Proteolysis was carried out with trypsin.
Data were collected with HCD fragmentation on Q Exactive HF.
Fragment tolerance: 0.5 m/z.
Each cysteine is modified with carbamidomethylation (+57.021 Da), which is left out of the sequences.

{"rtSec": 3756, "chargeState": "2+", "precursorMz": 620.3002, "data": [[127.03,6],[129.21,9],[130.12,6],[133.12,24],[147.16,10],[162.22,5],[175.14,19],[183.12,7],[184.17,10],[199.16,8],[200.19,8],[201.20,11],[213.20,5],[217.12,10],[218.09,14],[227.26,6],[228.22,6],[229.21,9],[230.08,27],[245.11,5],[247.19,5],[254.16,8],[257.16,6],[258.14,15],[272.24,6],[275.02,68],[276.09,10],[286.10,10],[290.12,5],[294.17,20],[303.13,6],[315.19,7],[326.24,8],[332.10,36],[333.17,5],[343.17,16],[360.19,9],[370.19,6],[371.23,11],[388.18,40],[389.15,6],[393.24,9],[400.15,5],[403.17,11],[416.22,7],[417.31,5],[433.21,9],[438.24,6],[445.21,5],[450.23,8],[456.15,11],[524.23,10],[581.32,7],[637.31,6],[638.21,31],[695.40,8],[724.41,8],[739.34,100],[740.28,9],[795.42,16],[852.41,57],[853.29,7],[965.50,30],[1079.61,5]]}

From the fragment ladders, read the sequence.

Precursor at m/z 620.3002 and 2+, hence neutral mass 1238.586 Da.

y series, C-terminal end first, starting from the mass of water plus a proton (19.018):
y1 175.14: +156.12 = R
y2 303.13: +127.99 = K/Q
y3 450.23: +147.10 = F
y4 581.32: +131.09 = M
y5 638.21: +56.89 = G
y6 739.34: +101.13 = T
y7 852.41: +113.07 = L/I
y8 965.50: +113.09 = L/I
y9 1079.61: +114.11 = N
MH+ - last y ion: 159.98 = C(+57.02)

Series: b; read from: N-terminus; start: a proton (1.007):
b2 275.02: +274.01 = a gap that could be C(+57.02) + N, or H + H
b3 388.18: +113.16 = L/I

The matched peptide reads CNLITGMFQR and has a calculated mass of 1238.590 Da. The ladders do not distinguish L from I or K from Q.

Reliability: 99%
Fragment assignments: y6 739.34, b2 275.02, y7 852.41, b3 388.18, y5 638.21, y8 965.50, a1 133.12, y1 175.14, b2-NH3 258.14, b3-NH3 371.23, y2-NH3 286.10, a3 360.19, y3-NH3 433.21, y6 iso1 740.28, y3 450.23, y7 iso1 853.29, y4 581.32, y2 303.13, b3 iso1 389.15, b2-H2O 257.16, a2 247.19, y9 1079.61